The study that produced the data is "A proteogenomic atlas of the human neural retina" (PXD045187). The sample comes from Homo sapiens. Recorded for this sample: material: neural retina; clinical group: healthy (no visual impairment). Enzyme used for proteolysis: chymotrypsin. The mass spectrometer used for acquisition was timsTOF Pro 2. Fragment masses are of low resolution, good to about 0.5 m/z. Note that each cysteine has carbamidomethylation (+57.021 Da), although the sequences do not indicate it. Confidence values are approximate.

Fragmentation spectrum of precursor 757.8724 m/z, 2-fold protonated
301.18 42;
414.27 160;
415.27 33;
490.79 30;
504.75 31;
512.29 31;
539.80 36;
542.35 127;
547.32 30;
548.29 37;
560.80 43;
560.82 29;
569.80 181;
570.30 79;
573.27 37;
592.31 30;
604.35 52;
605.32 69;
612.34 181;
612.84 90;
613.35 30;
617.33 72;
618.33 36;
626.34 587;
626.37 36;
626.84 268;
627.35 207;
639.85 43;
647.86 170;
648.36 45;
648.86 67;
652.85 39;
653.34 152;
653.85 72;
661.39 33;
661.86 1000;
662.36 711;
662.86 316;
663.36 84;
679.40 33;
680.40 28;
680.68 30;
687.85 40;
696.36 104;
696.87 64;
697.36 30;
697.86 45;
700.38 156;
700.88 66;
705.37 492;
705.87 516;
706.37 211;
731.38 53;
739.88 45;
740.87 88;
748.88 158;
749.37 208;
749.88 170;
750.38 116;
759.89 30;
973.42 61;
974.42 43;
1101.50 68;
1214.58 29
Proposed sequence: DGKIKHEDTNLASS (confidence 75%); or DGKLKHEDTNLASS (confidence 20%)
These differ only by I and L, which have the same mass.
Measured neutral mass: 1513.730 Da
Fragment matches, taking the likeliest candidate: 592.31 [y6], 973.42 [y9 +HED], 1101.50 [y10 +K], 1214.58 [y11 +I], 700.38 [y13²⁺ +GK], 301.18 [b3 +DGK], 414.27 [b4 +I], 542.35 [b5 +K], 679.40 [b6 +H], 569.80 [b10²⁺], 626.34 [b11²⁺ +L], 661.86 [b12²⁺ +A], 705.37 [b13²⁺ +S], 661.39 [b6-H2O], 662.36 [b6-NH3], 748.88 [precursor-H2O²⁺], 415.27 [b4 iso1], 974.42 [y9 iso1]